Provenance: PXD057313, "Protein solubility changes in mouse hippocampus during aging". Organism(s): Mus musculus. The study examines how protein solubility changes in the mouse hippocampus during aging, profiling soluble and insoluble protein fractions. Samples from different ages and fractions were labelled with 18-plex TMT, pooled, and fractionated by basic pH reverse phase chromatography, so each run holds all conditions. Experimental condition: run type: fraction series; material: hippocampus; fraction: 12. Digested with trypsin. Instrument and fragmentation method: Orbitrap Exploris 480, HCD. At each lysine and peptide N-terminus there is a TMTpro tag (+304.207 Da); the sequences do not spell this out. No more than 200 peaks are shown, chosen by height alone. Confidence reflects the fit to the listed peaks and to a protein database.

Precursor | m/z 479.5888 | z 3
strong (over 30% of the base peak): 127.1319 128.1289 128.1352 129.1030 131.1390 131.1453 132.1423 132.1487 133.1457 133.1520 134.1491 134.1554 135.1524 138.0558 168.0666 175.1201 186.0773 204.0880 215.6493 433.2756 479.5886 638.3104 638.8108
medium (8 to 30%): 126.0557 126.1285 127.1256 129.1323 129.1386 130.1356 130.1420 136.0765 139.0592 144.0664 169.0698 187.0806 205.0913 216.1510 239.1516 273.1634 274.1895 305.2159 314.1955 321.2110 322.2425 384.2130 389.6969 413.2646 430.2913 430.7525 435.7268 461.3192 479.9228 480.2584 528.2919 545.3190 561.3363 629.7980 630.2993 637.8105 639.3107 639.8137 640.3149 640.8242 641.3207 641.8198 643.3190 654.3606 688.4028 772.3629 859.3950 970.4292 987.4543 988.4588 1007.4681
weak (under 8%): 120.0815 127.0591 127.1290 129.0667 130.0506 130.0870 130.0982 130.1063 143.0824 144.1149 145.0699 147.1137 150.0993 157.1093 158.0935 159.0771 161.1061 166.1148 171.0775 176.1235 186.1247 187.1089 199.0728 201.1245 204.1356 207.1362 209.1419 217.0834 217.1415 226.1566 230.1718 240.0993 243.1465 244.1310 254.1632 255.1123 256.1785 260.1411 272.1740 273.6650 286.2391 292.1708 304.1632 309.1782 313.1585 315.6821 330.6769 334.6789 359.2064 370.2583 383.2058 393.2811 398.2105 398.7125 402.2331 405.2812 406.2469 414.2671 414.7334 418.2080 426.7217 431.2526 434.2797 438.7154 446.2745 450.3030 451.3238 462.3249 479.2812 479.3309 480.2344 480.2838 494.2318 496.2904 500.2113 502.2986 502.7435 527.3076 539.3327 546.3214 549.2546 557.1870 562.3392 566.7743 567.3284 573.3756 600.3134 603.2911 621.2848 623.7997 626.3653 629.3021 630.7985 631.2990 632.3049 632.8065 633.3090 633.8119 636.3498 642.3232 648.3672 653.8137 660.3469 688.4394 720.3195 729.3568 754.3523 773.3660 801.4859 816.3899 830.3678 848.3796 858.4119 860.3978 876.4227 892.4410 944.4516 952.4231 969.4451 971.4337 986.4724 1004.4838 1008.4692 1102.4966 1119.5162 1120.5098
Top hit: QQSEDDVRR
P(correct): 0.99
Also possible: n/a
PTMs: only the fixed ones
Chemical formula: C51[13C]7H98N18[15N]2O22
Calculated monoisotopic mass: 1435.7340 Da
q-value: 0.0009
Observed mass: 1435.745 Da
Order not fixed by the main ion series: none
Matched peaks:
* 126.1285 = reporter
* 127.1256 = reporter
* 127.1290 = reporter
* 127.1319 = reporter
* 128.1289 = reporter
* 128.1352 = reporter
* 129.1323 = reporter
* 129.1386 = reporter
* 130.1356 = reporter
* 130.1420 = reporter
* 131.1390 = reporter
* 131.1453 = reporter
* 132.1423 = reporter
* 132.1487 = reporter
* 133.1457 = reporter
* 133.1520 = reporter
* 134.1491 = reporter
* 134.1554 = reporter
* 135.1524 = reporter
* 157.1093 = y1-H2O
* 158.0935 = y1-NH3
* 166.1148 = y2^2+
* 175.1201 = y1
* 176.1235 = y1 isotope
* 207.1362 = y3-NH3^2+
* 215.6493 = y3^2+
* 216.1510 = y3^2+ isotope
* 273.1634 = y4^2+
* 273.6650 = y4^2+ isotope
* 305.2159 = whole tag
* 314.1955 = y2-NH3
* 330.6769 = y5^2+
* 405.2812 = a1
* 413.2646 = y3-NH3
* 414.2671 = y3-NH3 isotope
* 430.2913 = y3
* 433.2756 = b1
* 434.2797 = b1 isotope
* 438.7154 = y7^2+
* 479.5886 = precursor^3+
* 479.9228 = precursor^3+ isotope
* 480.2584 = precursor^3+ 2nd isotope
* 494.2318 = y8-NH3^2+
* 502.7435 = y8^2+
* 527.3076 = y4-H2O
* 528.2919 = y4-NH3
* 545.3190 = y4
* 546.3214 = y4 isotope
* 561.3363 = b2
* 562.3392 = b2 isotope
* 643.3190 = y5-NH3
* 648.3672 = b3
* 660.3469 = y5
* 772.3629 = y6-NH3
* 773.3660 = y6-NH3 isotope
* 858.4119 = y7-H2O
* 859.3950 = y7-NH3
* 860.3978 = y7-NH3 isotope
* 876.4227 = y7
* 892.4410 = b5
* 986.4724 = y8-H2O
* 987.4543 = y8-NH3
* 988.4588 = y8-NH3 isotope
* 1004.4838 = y8
* 1007.4681 = b6
* 1008.4692 = b6 isotope